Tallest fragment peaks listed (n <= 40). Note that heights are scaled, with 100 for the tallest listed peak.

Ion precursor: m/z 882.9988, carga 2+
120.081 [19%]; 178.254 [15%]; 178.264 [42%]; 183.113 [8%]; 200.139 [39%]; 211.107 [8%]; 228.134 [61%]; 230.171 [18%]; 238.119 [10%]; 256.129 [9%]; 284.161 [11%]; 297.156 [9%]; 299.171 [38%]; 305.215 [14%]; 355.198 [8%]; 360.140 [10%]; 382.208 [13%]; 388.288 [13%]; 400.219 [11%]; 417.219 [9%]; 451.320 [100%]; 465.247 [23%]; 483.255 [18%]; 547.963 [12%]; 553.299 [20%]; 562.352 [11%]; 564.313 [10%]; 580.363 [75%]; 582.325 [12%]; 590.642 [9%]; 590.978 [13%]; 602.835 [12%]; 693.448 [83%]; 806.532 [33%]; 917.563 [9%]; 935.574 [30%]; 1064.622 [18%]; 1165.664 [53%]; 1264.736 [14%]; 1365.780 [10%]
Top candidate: NLATTVTEEILEK(+304.21) (0.99)
Formula: C71[13C]7H134N16[15N]2O27; Monoisotopic mass: 1763.9841 Da; Error: -0.6 ppm; Share of listed intensity explained: 71%; Bond coverage: 11 of 12; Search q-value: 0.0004; Precursor neutral mass: 1763.983 Da
Fragment assignments:
120.081 [19%] ?; 178.254 [15%] ?; 178.264 [42%] ?; 183.113 [8%] ?; 200.139 [39%] a2; 211.107 [8%] b2-NH3; 228.134 [61%] b2; 230.171 [18%] ?; 238.119 [10%] ?; 256.129 [9%] ?; 284.161 [11%] ?; 297.156 [9%] ?; 299.171 [38%] b3; 305.215 [14%] intact tag; 355.198 [8%] ?; 360.140 [10%] TEE internal; 382.208 [13%] b4-H2O; 388.288 [13%] ?; 400.219 [11%] b4; 417.219 [9%] ?; 451.320 [100%] y1; 465.247 [23%] ?; 483.255 [18%] b5-H2O; 547.963 [12%] ?; 553.299 [20%] ?; 562.352 [11%] y2-H2O; 564.313 [10%] ?; 580.363 [75%] y2; 582.325 [12%] b6-H2O; 590.642 [9%] ?; 590.978 [13%] ?; 602.835 [12%] ?; 693.448 [83%] y3; 806.532 [33%] y4; 917.563 [9%] y5-H2O; 935.574 [30%] y5; 1064.622 [18%] y6; 1165.664 [53%] y7; 1264.736 [14%] y8; 1365.780 [10%] y9

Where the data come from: The analysed material came from Mus musculus. The sample: material: heart. Digestion of the proteins employed trypsin. Which instrument and fragmentation? Orbitrap Fusion Lumos and HCD.